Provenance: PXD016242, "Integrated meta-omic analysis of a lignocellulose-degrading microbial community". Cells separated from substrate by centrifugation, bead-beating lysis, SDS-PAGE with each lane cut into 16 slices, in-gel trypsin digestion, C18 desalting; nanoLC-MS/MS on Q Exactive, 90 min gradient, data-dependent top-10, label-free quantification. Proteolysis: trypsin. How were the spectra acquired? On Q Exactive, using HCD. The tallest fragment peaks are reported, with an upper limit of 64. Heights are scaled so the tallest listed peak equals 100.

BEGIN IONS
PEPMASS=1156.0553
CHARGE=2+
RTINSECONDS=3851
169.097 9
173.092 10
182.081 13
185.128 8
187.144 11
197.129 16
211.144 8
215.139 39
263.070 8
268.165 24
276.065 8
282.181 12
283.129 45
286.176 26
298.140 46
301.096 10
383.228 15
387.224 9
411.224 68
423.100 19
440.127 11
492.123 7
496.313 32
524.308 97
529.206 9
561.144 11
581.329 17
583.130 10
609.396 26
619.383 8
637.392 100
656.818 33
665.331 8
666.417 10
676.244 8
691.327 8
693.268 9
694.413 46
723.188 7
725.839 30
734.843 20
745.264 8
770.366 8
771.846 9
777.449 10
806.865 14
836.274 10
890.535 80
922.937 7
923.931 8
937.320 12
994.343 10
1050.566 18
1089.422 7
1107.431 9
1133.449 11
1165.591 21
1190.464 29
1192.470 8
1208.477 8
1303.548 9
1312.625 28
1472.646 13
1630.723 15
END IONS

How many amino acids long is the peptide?
Number of residues: 21.

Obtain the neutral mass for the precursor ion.
Subtract 1.00728 from the m/z and multiply the result by 2: 2310.096 Da.

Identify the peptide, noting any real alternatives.
1. LPAELLGPVC[+57.0215]DM[+15.9949]C[+57.0215]SALTAITY (99%)

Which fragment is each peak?
169.097 internal PA, 173.092 internal TA, 182.081 y1, 185.128 internal AL, 187.144 internal LT-CO, 197.129 internal PV, 211.144 b2, 215.139 internal LT, 263.070 internal DM[+15.9949], 268.165 internal LGP, 276.065 internal C[+57.0215]D, 282.181 b3, 283.129 y2, 286.176 internal ALT, 298.140 internal PAE, 383.228 a4, 387.224 internal TAIT, 411.224 b4, 423.100 internal C[+57.0215]DM[+15.9949], 496.313 a5, 524.308 b5, 581.329 internal PAELLG, 583.130 internal C[+57.0215]DM[+15.9949]C[+57.0215], 609.396 a6, 619.383 b6-H2O, 637.392 b6, 666.417 a7, 694.413 b7, 890.535 b9, 1050.566 b10, 1165.591 b11, 1312.625 b12, 1472.646 b13, 1630.723 b15

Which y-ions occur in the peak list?
y1 and y2.

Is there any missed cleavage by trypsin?
Count: 0.

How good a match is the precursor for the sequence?
The calculated m/z comes out at 1156.0546, for an error of +0.6 ppm.